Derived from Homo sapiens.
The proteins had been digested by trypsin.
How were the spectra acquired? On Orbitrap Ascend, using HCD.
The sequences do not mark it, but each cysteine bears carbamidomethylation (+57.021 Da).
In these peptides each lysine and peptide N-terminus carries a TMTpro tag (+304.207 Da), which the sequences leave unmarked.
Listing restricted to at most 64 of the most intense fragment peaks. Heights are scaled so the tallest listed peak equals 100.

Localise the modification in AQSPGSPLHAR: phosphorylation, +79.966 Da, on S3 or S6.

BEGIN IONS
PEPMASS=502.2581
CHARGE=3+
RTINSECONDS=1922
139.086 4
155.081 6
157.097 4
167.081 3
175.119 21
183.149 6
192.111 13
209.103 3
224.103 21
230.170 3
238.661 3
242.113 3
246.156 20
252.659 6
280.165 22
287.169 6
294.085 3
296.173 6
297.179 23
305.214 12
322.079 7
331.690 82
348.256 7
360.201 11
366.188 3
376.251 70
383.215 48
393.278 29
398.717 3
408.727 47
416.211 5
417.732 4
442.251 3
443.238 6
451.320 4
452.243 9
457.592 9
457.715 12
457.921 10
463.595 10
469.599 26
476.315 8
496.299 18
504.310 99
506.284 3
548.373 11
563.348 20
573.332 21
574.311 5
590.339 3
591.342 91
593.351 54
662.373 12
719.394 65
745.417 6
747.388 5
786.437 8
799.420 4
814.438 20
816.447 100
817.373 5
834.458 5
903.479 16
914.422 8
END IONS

Judged by y8 2+ at 457.715, b3 at 591.342 and y8 at 914.422, the fit is to S6 and not to S3. The modified residue is S6: AQSPGS[Phospho]PLHAR.

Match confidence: 0.99
Peak identities:
175.119	y1
246.156	y2
383.215	y3
192.111	y3 2+
496.299	y4
593.351	y5
297.179	y5 2+
817.373	y7
914.422	y8
457.715	y8 2+
376.251	b1
504.310	b2
591.342	b3
745.417	b5
366.188	y3-NH3
662.373	y6-H3PO4
331.690	y6-H3PO4 2+
719.394	y7-H3PO4
360.201	y7-H3PO4 2+
816.447	y8-H3PO4
408.727	y8-H3PO4 2+
903.479	y9-H3PO4
452.243	y9-H3PO4 2+
573.332	b3-H2O
574.311	b3-NH3
814.438	b6-H3PO4
348.256	a1
476.315	a2
563.348	a3
469.599	prec-H3PO4 3+
155.081	internal PG
209.103	internal HA
224.103	internal SPG-H2O
242.113	internal SPG
322.079	internal PGS[Phospho]
305.214	intact tag